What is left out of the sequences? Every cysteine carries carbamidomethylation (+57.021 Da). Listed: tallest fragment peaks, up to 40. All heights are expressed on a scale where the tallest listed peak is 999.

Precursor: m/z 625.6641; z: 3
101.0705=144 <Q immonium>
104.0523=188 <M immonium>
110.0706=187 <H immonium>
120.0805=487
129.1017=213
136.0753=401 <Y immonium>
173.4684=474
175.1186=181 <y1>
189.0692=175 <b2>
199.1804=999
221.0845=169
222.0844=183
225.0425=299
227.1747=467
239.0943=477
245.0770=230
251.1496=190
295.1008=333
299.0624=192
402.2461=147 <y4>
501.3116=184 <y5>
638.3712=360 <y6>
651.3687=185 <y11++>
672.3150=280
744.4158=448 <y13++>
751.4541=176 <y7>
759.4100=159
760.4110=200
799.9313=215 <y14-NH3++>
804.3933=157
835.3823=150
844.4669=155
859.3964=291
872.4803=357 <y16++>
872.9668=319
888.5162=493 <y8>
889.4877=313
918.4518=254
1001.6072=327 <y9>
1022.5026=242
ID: MGAQSVYHLHIHVLGGR (99%)
PTMs: none
Calculated mass: 1873.9734 Da
Error: -1.5 ppm
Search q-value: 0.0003
Protein's organism: Mus musculus
Observed mass: 1873.970 Da
Stretches of unproven order: A3-Q4, S5-V6, Y7-H8, L14-G16

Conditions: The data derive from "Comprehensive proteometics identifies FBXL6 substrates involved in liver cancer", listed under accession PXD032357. Species of origin: Mus musculus. The sample: material: liver tissue; health: normal tissue. Proteins were proteolysed with trypsin. MS2 spectra: HCD, acquired on Orbitrap Fusion.